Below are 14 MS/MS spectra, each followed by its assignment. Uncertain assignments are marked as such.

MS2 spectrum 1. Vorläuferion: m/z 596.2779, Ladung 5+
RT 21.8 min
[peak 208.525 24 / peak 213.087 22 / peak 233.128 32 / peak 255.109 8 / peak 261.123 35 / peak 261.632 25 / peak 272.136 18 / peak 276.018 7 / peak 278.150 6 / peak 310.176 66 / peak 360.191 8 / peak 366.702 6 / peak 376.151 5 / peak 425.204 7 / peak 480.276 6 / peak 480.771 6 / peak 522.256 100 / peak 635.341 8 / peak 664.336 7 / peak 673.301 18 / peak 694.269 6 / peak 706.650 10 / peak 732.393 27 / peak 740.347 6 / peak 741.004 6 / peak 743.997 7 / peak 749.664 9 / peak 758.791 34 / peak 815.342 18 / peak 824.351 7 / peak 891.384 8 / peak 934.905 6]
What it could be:
* DRW(diox)MNVGHEDDELKPYVEPLPDYK (prob. 25%)
* DRWM(diox)NVGHEDDELKPYVEPLPDYK (prob. 10%)
* something unlisted (prob. 65%)
The site of the modification is ambiguous.
Peaks accounted for, taking the likeliest candidate: 522.256 [y4], 310.176 [y2], 261.123 [PY internal], 758.791 [b12^2+], 233.128 [PY-28 internal], 732.393 [y6], 261.632 [y4^2+], 213.087 [PD internal], 815.342 [b13^2+], 272.136 [b2], 673.301 [b16^3+], 891.384 [b7], 360.191 [PYV internal], 255.109 [b2-17], 635.341 [y5], 425.204 [y3], 694.269 [b11^2+], 366.702 [y6^2+], 376.151 [PDY internal]

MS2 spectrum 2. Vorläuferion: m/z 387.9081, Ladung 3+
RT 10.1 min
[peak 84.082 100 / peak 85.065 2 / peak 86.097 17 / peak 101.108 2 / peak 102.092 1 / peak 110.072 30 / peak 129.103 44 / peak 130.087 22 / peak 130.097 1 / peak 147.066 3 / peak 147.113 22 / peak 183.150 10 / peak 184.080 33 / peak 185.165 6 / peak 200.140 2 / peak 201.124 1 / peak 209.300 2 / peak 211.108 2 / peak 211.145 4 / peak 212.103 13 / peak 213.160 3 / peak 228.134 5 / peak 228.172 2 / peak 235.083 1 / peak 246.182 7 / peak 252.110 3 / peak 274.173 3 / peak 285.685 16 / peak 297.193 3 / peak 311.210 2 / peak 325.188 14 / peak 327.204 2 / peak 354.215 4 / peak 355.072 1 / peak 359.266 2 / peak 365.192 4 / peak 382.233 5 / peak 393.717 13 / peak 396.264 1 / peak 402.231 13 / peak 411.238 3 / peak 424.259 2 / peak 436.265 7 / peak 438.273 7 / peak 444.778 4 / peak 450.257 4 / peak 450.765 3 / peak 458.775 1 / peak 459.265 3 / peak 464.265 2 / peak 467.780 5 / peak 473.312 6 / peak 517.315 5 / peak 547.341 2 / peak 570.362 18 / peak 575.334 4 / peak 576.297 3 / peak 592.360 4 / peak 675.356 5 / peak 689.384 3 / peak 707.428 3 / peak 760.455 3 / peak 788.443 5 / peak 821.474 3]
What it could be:
* KVLNHPNIVK (prob. 99%)
Elemental formula: C53H92N16O13
Precursor mass error: -0.4 ppm
Bonds covered: 9 of 9
Order not fixed by the main ion series: none
Peaks accounted for: 84.082 [immonium K-17], 129.103 [y1-18], 110.072 [immonium H], 147.113 [y1], 130.087 [y1-17], 570.362 [y5], 86.097 [immonium L/I], 285.685 [y5^2+], 325.188 [PNI internal], 212.103 [PN internal], 393.717 [b7-17^2+], 402.231 [b7^2+], 438.273 [b4-17], 246.182 [y2], 185.165 [VL-28 internal], 473.312 [y4], 517.315 [y9^2+], 228.134 [LN internal], 467.780 [y8^2+], 382.233 [precursor-17^3+], 575.334 [b5-17], 211.145 [b2-17], 365.192 [LNH internal], 354.215 [y6^2+], 592.360 [b5], 450.257 [b8-17^2+], 213.160 [VL internal], 459.265 [y8-17^2+], 252.110 [NH internal], 707.428 [y6], 411.238 [y7^2+], 821.474 [y7], 424.259 [PNIV internal], 200.140 [LN-28 internal], 327.204 [VLN internal], 101.108 [a1], 359.266 [y3], 464.265 [VLNH internal], 228.172 [b2], 458.775 [b8^2+]

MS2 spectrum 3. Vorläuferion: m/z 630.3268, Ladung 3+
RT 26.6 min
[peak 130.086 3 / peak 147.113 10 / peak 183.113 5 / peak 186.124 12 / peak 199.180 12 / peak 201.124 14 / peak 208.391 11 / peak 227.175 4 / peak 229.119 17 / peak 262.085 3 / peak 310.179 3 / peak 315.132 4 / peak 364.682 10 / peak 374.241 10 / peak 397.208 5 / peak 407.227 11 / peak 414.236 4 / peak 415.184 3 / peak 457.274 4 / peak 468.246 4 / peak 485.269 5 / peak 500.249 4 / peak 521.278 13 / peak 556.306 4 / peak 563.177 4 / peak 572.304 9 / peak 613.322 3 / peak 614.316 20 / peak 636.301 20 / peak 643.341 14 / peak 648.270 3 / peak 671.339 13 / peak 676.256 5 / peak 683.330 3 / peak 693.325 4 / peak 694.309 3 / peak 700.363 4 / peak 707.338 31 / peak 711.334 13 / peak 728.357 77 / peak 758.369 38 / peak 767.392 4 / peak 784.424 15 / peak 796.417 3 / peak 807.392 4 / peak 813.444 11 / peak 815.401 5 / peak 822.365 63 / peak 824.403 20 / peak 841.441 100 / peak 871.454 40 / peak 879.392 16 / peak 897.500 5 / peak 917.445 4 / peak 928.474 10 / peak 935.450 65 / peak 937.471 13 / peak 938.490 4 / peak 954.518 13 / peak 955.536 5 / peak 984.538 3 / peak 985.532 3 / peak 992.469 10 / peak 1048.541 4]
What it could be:
* DLK(cam)AENLLLDADM(ox)NIK (prob. 70%)
* something unlisted (prob. 30%)
Peaks accounted for: 841.441 [b7], 728.357 [b6], 935.450 [y8], 822.365 [y7], 871.454 [y8-64], 758.369 [b13^2+], 707.338 [y6], 636.301 [y5], 824.403 [b7-17], 614.316 [b5], 229.119 [b2], 643.341 [y6-64], 201.124 [a2], 711.334 [b6-17], 954.518 [b8], 521.278 [y4], 199.180 [LL-28 internal], 813.444 [a7], 374.241 [y3], 147.113 [y1], 364.682 [b6^2+], 572.304 [y10-18^2+], 815.401 [b14^2+], 485.269 [b4], 397.208 [b3-17], 1048.541 [y9], 500.249 [K(cam)AEN internal], 468.246 [b4-17], 700.363 [a6], 457.274 [a4], 414.236 [b3], 227.175 [LL internal], 315.132 [AEN internal], 917.445 [y8-18], 415.184 [LDAD internal], 130.086 [y1-17], 262.085 [M(ox)N internal], 984.538 [y9-64]

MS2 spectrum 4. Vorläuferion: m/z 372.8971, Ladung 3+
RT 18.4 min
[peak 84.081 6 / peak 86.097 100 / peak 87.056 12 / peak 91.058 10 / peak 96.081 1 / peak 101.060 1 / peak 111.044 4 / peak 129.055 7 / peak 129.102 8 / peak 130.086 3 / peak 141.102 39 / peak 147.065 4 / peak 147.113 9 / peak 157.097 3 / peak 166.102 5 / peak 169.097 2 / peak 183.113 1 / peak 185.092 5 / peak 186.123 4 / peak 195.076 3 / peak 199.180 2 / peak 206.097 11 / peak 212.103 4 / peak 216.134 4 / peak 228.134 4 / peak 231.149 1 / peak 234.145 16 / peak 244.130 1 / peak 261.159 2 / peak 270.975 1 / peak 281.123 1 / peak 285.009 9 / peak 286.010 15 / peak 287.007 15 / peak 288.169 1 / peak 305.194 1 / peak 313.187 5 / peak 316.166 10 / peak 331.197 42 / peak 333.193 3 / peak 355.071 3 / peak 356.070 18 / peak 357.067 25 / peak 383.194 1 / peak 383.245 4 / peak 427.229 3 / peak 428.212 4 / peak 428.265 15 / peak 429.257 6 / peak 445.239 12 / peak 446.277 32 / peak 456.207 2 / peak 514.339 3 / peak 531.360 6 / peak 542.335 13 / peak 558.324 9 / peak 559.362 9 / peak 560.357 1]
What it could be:
* (cam)-KFLILNPSK (prob. 70%)
* K(cam)FLILNPSK (prob. 20%)
The site of the modification is ambiguous.
Peaks accounted for, taking the likeliest candidate: 86.097 [immonium L/I], 331.197 [y3], 446.277 [b3], 234.145 [y2], 428.265 [b3-18], 542.335 [b4-17], 87.056 [immonium N], 445.239 [y4], 316.166 [b2-17], 558.324 [y5], 559.362 [b4], 147.113 [y1], 129.102 [y1-18], 84.081 [immonium K-17], 185.092 [PS internal], 166.102 [y3^2+], 313.187 [y3-18], 228.134 [LN internal], 428.212 [y4-17], 186.123 [b1], 216.134 [y2-18], 212.103 [NP internal], 333.193 [b2], 130.086 [y1-17], 157.097 [y3-18^2+], 427.229 [y4-18], 261.159 [FL internal], 305.194 [a2]

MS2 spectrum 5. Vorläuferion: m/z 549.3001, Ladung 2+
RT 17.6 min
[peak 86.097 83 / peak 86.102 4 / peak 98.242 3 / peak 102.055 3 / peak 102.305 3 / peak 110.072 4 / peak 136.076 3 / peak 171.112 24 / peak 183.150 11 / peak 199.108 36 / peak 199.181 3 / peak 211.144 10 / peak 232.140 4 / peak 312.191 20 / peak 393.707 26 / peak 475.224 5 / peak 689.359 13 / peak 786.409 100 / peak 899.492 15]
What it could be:
* TPLPTLNE(cam)R (prob. 35%)
* something unlisted (prob. 65%)
Peaks accounted for: 786.409 [y6], 86.097 [immonium L/I], 199.108 [b2], 393.707 [y6^2+], 171.112 [a2], 312.191 [b3], 899.492 [y7], 689.359 [y5], 183.150 [PL-28 internal], 211.144 [PL internal], 475.224 [y3]

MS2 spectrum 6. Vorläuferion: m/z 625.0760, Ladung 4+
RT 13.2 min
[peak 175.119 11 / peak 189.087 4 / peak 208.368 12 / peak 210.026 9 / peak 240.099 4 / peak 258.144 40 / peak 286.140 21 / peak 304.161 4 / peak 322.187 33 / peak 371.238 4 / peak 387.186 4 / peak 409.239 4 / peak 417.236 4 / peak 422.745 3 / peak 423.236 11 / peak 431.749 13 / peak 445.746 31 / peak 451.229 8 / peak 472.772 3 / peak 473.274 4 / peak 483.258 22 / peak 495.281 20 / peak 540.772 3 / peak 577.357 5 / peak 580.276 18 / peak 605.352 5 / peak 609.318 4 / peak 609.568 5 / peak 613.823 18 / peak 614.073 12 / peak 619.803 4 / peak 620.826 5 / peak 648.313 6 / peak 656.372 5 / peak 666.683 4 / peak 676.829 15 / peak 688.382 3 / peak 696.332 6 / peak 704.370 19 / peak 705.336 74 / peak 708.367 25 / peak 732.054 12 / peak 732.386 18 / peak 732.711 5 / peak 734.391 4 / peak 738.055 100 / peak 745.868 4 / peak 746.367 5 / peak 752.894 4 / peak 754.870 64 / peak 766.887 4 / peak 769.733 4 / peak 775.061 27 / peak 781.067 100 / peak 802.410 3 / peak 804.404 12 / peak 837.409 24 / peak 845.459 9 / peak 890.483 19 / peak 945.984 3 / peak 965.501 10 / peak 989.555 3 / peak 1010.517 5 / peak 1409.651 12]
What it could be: none found

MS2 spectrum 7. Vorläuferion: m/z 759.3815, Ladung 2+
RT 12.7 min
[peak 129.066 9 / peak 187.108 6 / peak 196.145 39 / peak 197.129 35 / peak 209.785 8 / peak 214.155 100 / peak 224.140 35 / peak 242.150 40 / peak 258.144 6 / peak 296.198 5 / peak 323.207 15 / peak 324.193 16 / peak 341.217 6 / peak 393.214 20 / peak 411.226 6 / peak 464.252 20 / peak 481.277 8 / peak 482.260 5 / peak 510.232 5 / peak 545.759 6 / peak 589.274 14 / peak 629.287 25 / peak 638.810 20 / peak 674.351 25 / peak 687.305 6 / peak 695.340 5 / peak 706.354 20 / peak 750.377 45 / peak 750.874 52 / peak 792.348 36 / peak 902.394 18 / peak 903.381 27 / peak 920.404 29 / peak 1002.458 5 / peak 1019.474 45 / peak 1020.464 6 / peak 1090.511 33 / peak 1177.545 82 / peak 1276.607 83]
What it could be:
* QIVSAVQYC(cam)H(cam)QK (prob. 70%)
* something unlisted (prob. 30%)
Peaks accounted for: 214.155 [a2], 1276.607 [y10], 1177.545 [y9], 750.874 [precursor-17^2+], 750.377 [precursor-18^2+], 1019.474 [y7], 242.150 [b2], 792.348 [y5], 224.140 [b2-18], 1090.511 [y8], 920.404 [y6], 903.381 [y6-17], 629.287 [y4], 638.810 [y10^2+], 324.193 [b3-17], 323.207 [b3-18], 589.274 [y9^2+], 481.277 [b5-18], 258.144 [y2-17], 341.217 [b3], 411.226 [b4-17], 545.759 [y8^2+], 187.108 [VS internal], 1002.458 [y7-17], 482.260 [b5-17]

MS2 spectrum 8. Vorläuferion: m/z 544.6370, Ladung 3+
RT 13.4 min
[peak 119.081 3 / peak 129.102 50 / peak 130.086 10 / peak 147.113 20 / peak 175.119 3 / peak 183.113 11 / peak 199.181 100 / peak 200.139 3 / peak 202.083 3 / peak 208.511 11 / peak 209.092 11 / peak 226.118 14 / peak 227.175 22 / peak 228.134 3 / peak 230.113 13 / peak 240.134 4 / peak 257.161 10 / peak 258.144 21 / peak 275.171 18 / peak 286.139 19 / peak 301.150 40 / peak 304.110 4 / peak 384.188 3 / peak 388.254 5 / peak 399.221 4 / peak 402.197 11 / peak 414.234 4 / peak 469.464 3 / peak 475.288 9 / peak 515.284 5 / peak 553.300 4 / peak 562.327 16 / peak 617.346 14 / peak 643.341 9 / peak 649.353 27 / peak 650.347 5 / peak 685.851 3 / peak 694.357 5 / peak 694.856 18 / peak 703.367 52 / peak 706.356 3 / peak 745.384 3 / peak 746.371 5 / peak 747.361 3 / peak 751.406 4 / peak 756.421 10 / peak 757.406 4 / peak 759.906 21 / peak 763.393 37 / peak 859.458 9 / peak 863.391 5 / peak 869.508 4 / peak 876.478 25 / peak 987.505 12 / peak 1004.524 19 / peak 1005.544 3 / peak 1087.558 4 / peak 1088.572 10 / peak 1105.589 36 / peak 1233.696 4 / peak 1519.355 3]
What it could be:
* IID(cam)KTQLNSSSLQK (prob. 90%)
Elemental formula: C69H122N20O25
Precursor mass error: +0.1 ppm
Bonds covered: 13 of 13
Order not fixed by the main ion series: none
Peaks accounted for: 199.181 [a2], 703.367 [y12^2+], 129.102 [y1-18], 301.150 [D(cam)K internal], 763.393 [y7], 1105.589 [y10], 649.353 [y6], 876.478 [y8], 227.175 [b2], 258.144 [y2-17], 759.906 [y13^2+], 147.113 [y1], 1004.524 [y9], 286.139 [ID(cam) internal], 275.171 [y2], 694.856 [y12-17^2+], 562.327 [y5], 617.346 [y11^2+], 230.113 [TQ internal], 987.505 [y9-17], 402.197 [D(cam)KT internal], 1088.572 [y10-17], 130.086 [y1-17], 756.421 [b6], 257.161 [y2-18], 475.288 [y4], 859.458 [y8-17], 388.254 [y3], 515.284 [ID(cam)KT internal], 746.371 [y7-17], 694.357 [y12-18^2+], 1233.696 [y11], 553.300 [y10^2+], 414.234 [ID(cam)K internal], 751.406 [y13-17^2+], 869.508 [b7], 399.221 [b3], 1087.558 [y10-18], 745.384 [y7-18], 200.139 [LN-28 internal], 384.188 [D(cam)KT-18 internal], 202.083 [NS internal], 228.134 [LN internal]

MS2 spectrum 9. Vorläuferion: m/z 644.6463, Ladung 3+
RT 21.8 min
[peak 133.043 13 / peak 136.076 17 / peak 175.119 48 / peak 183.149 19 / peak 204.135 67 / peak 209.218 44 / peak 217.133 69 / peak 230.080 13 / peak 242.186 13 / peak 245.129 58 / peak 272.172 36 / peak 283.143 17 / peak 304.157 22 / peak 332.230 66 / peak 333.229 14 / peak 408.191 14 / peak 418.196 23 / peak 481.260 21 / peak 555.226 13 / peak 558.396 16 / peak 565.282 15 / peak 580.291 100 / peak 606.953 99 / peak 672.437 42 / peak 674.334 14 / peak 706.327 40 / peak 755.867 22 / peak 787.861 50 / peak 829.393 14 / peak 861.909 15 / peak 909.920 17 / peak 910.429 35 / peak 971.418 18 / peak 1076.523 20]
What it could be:
* IPFYM(ox)STDC(cam)ENLLKK(cam) (prob. 60%)
* IPFYM(ox)STDC(cam)ENLLK(cam)K (prob. 15%)
* something unlisted (prob. 25%)
The site of the modification is ambiguous.
Peaks accounted for, taking the likeliest candidate: 580.291 [y9-18^2+], 606.953 [y14^3+], 217.133 [PF-28 internal], 204.135 [y1], 332.230 [y2], 245.129 [PF internal], 787.861 [y12^2+], 672.437 [y5], 706.327 [y11^2+], 910.429 [y14^2+ isotope], 755.867 [y12-64^2+], 481.260 [y7^2+], 1076.523 [y8], 183.149 [a2], 971.418 [b8], 909.920 [y14^2+], 136.076 [immonium Y], 558.396 [y4], 408.191 [PFY internal], 674.334 [y11-64^2+], 555.226 [PFYM(ox) internal], 133.043 [immonium C(cam)], 242.186 [LK internal]

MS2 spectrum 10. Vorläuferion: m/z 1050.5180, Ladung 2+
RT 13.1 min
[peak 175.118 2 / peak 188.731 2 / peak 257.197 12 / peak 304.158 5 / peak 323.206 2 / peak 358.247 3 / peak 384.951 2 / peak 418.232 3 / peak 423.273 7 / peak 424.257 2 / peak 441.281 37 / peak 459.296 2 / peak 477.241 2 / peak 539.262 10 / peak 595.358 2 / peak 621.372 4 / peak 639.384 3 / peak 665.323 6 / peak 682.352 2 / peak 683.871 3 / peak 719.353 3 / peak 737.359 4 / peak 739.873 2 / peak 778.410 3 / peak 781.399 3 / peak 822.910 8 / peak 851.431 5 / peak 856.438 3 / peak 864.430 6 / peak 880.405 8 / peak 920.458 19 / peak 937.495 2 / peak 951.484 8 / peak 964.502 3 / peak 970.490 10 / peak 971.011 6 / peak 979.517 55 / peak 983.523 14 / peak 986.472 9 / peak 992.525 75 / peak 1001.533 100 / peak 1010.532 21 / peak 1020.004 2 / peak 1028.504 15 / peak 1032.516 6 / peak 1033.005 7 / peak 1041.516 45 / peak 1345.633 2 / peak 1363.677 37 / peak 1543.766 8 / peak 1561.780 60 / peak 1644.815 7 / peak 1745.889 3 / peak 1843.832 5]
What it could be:
* KKTT(ph)PTPSTNSVLSTSTNR (prob. 98%)
Elemental formula: C83H147N26O35P
Precursor mass error: -2.2 ppm
Bonds covered: 10 of 18
Order not fixed by the main ion series: P5-T6, P7-N10, S11-V12, S14-T15, S16-N18
Peaks accounted for: 1001.533 [precursor-98^2+], 1561.780 [y15], 1041.516 [precursor-18^2+], 1363.677 [y13], 441.281 [b4-98], 257.197 [b2], 539.262 [b4], 986.472 [y18^2+], 822.910 [y16-98^2+], 1543.766 [y15-18], 1644.815 [y16-98], 665.323 [y6], 1843.832 [y17], 737.359 [b6], 719.353 [b6-18], 781.399 [y15^2+], 639.384 [b6-98], 778.410 [y7], 1745.889 [y17-98], 358.247 [b3], 964.502 [y9], 477.241 [y4], 682.352 [y13^2+], 937.495 [y18-98^2+], 175.118 [y1]

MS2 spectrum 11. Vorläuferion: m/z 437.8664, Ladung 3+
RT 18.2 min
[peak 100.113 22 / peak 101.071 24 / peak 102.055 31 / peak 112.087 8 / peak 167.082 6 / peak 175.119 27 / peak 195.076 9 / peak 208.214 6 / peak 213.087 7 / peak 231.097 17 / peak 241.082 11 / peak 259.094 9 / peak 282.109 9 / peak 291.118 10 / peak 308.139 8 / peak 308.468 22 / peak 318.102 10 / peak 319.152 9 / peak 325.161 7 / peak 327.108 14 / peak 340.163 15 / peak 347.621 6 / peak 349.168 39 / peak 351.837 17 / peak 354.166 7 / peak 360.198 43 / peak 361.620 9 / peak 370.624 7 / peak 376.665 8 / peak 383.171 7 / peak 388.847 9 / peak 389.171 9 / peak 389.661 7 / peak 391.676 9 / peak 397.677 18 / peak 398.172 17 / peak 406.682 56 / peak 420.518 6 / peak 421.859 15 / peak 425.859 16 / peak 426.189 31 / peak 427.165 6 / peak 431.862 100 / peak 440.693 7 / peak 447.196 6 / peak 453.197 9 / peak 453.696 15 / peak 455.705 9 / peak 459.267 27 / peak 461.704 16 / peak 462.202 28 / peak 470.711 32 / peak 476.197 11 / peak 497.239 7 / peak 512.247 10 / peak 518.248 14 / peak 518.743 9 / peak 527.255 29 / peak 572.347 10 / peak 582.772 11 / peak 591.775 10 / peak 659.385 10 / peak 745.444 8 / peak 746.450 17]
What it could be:
* EEIQDSLVGQR with a calcium ion in place of two protons (+37.947 Da); the site is not settled (prob. 90%)
Peaks accounted for: 431.862 [precursor-18^3+], 406.682 [y7^2+], 360.198 [y3], 470.711 [y8^2+], 102.055 [a1], 527.255 [y9^2+], 462.202 [y8-17^2+], 459.267 [y4], 175.119 [y1], 101.071 [immonium Q], 397.677 [y7-18^2+], 231.097 [a2], 398.172 [y7-17^2+], 351.837 [y9^3+], 461.704 [y8-18^2+], 518.248 [y9-18^2+], 241.082 [b2-18], 582.772 [y10-18^2+], 572.347 [y5], 591.775 [y10^2+], 659.385 [y6], 259.094 [b2], 518.743 [y9-17^2+], 112.087 [immonium R-17], 354.166 [b3-18]

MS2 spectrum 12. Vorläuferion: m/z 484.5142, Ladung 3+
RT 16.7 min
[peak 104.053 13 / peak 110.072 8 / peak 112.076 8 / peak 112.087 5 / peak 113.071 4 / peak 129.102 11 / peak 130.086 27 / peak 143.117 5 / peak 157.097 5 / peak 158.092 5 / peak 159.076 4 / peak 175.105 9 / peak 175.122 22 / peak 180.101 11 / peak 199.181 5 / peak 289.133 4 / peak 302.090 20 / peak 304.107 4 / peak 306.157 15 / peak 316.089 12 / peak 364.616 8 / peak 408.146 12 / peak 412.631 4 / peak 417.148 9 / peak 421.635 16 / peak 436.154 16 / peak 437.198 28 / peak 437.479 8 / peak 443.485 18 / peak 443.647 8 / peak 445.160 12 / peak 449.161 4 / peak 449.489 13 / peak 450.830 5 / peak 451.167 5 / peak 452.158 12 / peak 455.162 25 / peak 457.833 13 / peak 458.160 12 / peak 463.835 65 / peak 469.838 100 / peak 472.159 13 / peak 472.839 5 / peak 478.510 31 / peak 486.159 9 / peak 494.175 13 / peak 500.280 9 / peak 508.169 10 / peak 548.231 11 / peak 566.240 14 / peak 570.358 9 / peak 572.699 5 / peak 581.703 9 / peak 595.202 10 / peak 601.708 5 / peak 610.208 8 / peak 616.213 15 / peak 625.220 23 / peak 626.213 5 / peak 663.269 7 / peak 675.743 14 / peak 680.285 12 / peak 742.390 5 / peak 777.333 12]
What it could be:
* TTSSMEPNEMMR with a calcium ion in place of two protons (+37.947 Da); the site is not settled (prob. 90%)
Peaks accounted for: 478.510 [precursor-18^3+], 437.198 [y3], 625.220 [y10^2+], 175.122 [y1], 616.213 [y10-18^2+], 306.157 [y2], 675.743 [y11^2+], 566.240 [y4], 104.053 [immonium M], 680.285 [y5], 777.333 [y6], 548.231 [y4-18], 175.105 [a2], 417.148 [y10^3+], 581.703 [y9^2+], 663.269 [y5-17], 451.167 [y11^3+ isotope], 450.830 [y11^3+], 572.699 [y9-18^2+], 112.087 [immonium R-17], 158.092 [y1-17], 289.133 [y2-17]

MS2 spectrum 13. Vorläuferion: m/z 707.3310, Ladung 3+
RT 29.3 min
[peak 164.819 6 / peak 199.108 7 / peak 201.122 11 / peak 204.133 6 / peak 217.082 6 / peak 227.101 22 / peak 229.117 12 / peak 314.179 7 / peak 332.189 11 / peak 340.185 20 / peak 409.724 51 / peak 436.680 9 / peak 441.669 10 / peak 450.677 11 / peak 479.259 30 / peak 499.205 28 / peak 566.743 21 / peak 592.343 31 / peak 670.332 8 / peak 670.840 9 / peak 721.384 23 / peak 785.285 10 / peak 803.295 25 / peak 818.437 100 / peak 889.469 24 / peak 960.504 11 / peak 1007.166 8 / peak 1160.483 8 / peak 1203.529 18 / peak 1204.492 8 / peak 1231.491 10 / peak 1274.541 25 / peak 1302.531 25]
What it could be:
* LDTFC(cam)GSPPYAAPELFQGK with a sodium ion in place of a proton (+21.982 Da) (unlocalised) (prob. 90%)
Peaks accounted for: 818.437 [y7], 409.724 [y7^2+], 592.343 [y5], 479.259 [y4], 499.205 [b4], 1274.541 [a12], 803.295 [b7], 1302.531 [b12], 889.469 [y8], 721.384 [y6], 227.101 [PE internal], 340.185 [PEL internal], 960.504 [y9], 332.189 [y3], 1231.491 [b11], 785.285 [b7-18], 1160.483 [b10], 314.179 [y3-18], 199.108 [PE-28 internal], 204.133 [y2]

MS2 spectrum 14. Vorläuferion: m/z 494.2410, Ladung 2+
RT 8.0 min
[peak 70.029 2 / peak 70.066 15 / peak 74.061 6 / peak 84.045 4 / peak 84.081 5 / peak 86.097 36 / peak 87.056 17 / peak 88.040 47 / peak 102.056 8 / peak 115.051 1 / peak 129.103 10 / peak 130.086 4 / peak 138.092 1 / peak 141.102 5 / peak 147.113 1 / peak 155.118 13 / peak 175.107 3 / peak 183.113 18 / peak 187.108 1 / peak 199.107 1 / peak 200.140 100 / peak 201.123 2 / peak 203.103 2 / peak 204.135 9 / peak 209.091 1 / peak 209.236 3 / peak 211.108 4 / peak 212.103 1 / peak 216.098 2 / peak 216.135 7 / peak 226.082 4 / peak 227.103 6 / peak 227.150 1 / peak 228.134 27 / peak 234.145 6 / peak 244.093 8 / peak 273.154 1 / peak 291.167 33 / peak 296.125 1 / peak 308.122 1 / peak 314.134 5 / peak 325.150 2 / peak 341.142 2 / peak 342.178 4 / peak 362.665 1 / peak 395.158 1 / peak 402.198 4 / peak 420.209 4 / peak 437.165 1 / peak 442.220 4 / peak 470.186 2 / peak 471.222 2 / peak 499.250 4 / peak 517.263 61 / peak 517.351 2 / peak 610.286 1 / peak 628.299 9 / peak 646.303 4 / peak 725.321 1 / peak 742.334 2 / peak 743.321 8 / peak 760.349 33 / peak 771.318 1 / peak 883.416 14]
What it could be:
* NLNEPE(cam)SK (prob. 70%)
* something unlisted (prob. 30%)
Peaks accounted for: 200.140 [a2], 517.263 [y4], 86.097 [immonium L/I], 760.349 [y6], 228.134 [b2], 87.056 [a1], 70.066 [immonium P], 129.103 [y1-18], 628.299 [y5-18], 102.056 [immonium E], 743.321 [y6-17], 244.093 [NE internal], 216.135 [y2-18], 234.145 [y2], 227.103 [EP internal], 84.081 [immonium K-17], 84.045 [immonium E-18], 646.303 [y5], 211.108 [b2-17], 342.178 [b3], 499.250 [y4-18], 226.082 [NE-18 internal], 130.086 [y1-17], 420.209 [y3], 402.198 [y3-18], 216.098 [NE-28 internal], 325.150 [b3-17], 742.334 [y6-18], 471.222 [b4], 199.107 [EP-28 internal], 209.091 [EP-18 internal], 147.113 [y1]

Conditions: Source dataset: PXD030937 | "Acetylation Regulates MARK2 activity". The sample originates from Homo sapiens. The study tests whether the acetyltransferase CBP acetylates the tau kinase MARK2 and how this changes MARK2 phosphorylation. Catalytically inactive MARK2 (K82R) was expressed in 293A cells alone or together with wild-type CBP, immunopurified, gel-excised and mapped for acetylation and phosphorylation sites by LC-MS/MS. Sample details: strain: 293A; material: immunopurified MARK2 gel band from transfected cells; genotype: MARK2-K82R (kinase inactive) overexpression. Protease for the digest: trypsin. How were the spectra acquired? On Q Exactive HF, using HCD.